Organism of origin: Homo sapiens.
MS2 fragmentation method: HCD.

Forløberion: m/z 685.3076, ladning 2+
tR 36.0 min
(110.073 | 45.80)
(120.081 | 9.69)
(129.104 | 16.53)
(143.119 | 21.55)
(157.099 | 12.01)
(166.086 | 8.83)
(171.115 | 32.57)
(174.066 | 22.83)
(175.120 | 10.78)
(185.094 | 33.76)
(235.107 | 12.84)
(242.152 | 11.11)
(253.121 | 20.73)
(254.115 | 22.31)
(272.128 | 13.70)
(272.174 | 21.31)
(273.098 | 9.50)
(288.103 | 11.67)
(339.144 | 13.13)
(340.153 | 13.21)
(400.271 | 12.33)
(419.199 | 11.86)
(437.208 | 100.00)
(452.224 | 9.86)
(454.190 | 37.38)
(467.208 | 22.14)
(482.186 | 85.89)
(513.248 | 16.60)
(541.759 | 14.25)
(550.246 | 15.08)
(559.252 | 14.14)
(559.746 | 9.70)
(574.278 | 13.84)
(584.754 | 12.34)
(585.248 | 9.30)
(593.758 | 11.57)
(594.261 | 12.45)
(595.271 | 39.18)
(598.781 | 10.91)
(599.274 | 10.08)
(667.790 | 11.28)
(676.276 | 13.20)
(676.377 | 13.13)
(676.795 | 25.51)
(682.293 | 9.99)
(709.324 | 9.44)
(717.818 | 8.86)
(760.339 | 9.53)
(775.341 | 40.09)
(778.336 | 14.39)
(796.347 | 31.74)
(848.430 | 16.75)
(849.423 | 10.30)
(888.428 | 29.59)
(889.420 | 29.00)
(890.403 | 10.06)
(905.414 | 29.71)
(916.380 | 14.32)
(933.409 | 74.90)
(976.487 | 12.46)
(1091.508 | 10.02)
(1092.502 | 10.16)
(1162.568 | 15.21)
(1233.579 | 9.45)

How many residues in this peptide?
The peptide has 12 residues.

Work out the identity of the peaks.
y1 (166.09), y2 (253.12), y3 (340.15), y4 (437.21), y7 (775.34), y8 (888.43), y9^2 (513.25), y10^2 (541.76), y11^2 (598.78), b2 (288.10), b4 (482.19), b5 (595.27), b7 (796.35), b8 (933.41), b8^2 (467.21), b10^2 (559.25), y2-H2O (235.11), y4-H2O (419.20), b7-H2O (778.34), b8-NH3 (916.38), b10-H2O^2 (550.25), b11-H2O^2 (593.76), a4 (454.19), a8 (905.41), precursor-NH3^2 (676.80), int. PS-CO (157.10), int. PS (185.09), int. PSS-H2O (254.12), int. PSS (272.13), int. SNH (339.14), immonium H (110.07), immonium F (120.08), b11-H2O^2 isotope (594.26)

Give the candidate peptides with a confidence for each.
1. (+42.01)-MNGHISNHPSSF | 99%

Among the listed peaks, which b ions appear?
b2, b4, b5, b7, b8 and b10.